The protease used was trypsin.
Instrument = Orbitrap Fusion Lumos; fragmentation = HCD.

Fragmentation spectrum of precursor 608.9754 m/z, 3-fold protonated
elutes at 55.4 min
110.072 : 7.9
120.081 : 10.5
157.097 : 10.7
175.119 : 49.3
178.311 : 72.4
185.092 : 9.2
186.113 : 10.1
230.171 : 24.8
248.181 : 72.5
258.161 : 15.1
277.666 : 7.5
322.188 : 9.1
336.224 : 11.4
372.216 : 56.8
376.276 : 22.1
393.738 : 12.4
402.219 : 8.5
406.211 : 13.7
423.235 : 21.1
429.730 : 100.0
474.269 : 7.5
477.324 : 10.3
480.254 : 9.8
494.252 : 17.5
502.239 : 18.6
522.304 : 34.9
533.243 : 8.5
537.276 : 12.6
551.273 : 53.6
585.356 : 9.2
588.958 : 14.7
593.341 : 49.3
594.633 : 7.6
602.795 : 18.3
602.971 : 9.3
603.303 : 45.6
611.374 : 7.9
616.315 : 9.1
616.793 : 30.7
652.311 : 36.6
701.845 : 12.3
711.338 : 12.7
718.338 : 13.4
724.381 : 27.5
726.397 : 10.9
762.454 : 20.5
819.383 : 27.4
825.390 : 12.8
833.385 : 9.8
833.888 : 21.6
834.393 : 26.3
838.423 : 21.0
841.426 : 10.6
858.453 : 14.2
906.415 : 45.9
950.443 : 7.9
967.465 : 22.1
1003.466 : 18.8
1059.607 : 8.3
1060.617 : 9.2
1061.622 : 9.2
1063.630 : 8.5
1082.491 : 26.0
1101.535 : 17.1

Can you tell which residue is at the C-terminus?
Arginine, symbol R.

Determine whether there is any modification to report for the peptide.
Yep: a TMT 6/10/11-plex tag on the N-terminus.

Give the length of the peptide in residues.
Length: 13 residues.

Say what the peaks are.
ion	m/z
y1	175.119
y2	322.188
y3	423.235
y4	522.304
y5	593.341
y6	724.381
y7	838.423
y8	967.465
y9	1082.491
b2++	258.161
b4++	372.216
b5	858.453
b5++	429.730
b6++	494.252
b7	1101.535
b7++	551.273
b8++	616.793
b9++	652.311
b10++	701.845
y3-NH3	406.211
y8-NH3	950.443
y9-NH3++	533.243
b3-NH3	611.374
b4-NH3	726.397
b5-NH3	841.426
precursor-H2O+++	602.971
precursor-NH3+++	603.303
Imm-F	120.081
intact tag	230.171

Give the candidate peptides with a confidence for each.
(tmt)-REIDDENMAVTFR
Match confidence: confident, 99%
Not ruled out: none

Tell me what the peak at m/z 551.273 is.
The peak at m/z 551.273 comes from b7++, that is, the first 7 residues (REIDDEN), charge 2+.